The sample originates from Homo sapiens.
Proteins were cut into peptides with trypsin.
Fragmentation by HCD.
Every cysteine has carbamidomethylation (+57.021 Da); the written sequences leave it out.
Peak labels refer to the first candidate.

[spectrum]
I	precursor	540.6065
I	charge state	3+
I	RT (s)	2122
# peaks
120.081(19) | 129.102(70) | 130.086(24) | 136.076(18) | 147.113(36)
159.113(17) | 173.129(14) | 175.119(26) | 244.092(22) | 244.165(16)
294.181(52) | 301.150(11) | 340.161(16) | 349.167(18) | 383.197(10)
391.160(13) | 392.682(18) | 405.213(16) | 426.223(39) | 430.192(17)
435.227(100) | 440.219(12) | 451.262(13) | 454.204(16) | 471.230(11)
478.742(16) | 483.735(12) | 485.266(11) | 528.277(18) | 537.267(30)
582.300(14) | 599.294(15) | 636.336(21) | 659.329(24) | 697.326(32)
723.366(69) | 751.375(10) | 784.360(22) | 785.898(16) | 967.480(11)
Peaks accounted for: 120.08 (immonium F), 129.10 (y_1-H2O), 130.09 (y_1-NH3), 147.11 (y_1), 244.09 (NE internal), 294.18 (y_2), 301.15 (SVN internal), 340.16 (b_6-H2O^2), 349.17 (b_6^2), 391.16 (NEF internal), 392.68 (b_7^2), 405.21 (y_3-H2O), 430.19 (SVNE internal), 440.22 (b_8-H2O^2), 454.20 (b_4), 483.74 (b_9-H2O^2), 537.27 (y_4), 582.30 (b_5), 599.29 (b_11^2), 636.34 (y_5), 697.33 (b_6), 723.37 (y_6), 784.36 (b_7)
Best match: [-17.0265]-QEGRKDSLSVNEFK
ID confidence: confident, 99%
Mods: cyclisation to pyroglutamate on the N-terminus
Elemental formula: C69H110N20O25
Calculated monoisotopic mass: 1618.7951 Da
Precursor mass error: +1.6 ppm
Share of listed intensity explained: 61%
Organism: Homo sapiens
Residues the ladder does not order: Q1-R4